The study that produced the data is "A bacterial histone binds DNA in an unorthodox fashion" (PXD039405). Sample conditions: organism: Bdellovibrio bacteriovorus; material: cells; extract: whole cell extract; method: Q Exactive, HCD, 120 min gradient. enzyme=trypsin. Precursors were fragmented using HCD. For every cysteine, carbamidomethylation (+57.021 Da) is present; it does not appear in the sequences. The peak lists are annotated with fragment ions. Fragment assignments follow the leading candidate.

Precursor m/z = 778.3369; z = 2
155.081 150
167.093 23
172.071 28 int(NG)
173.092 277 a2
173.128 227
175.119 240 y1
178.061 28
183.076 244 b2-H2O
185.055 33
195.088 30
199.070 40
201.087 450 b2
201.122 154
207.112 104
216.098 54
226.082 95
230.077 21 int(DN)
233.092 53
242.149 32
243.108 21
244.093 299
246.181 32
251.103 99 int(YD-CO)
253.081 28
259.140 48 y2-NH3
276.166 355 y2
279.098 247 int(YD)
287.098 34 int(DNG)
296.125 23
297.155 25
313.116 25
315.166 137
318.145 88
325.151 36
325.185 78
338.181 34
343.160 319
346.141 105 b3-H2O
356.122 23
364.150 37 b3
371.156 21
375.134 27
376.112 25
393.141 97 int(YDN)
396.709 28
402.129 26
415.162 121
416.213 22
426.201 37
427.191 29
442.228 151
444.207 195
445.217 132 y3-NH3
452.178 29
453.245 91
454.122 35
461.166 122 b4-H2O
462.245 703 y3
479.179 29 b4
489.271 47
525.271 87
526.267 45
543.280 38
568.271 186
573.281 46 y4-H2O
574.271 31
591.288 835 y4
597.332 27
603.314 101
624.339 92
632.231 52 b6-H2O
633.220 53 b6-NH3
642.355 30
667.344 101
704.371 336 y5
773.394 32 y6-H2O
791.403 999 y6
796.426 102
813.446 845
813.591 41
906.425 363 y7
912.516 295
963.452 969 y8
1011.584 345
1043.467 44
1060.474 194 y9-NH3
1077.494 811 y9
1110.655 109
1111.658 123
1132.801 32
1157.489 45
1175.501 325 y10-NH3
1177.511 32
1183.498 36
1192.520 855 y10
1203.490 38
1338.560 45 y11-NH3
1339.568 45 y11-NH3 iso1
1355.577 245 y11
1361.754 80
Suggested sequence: EAYDNGDSIEWTR [0.99]
Modified residues: none
Elemental formula: C66H94N18O26
Theoretical neutral mass: 1554.6587 Da
Error: +0.4 ppm
Backbone bonds with an ion: 11 of 12
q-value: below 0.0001
Source protein: Cytochrome C (B9G79_10840, A0A1Z3N993)
Observed mass: 1554.659 Da
Residues whose order the peaks leave open: E1-A2
Probably co-isolated: TVNEVVVPINQDVK [z=2] - 201.122 is b2, 246.181 is y2, 315.166 is b3, 444.207 is b4, 543.280 is b5, 813.446 is y7, 912.516 is y8, 1011.584 is y9, 1110.655 is y10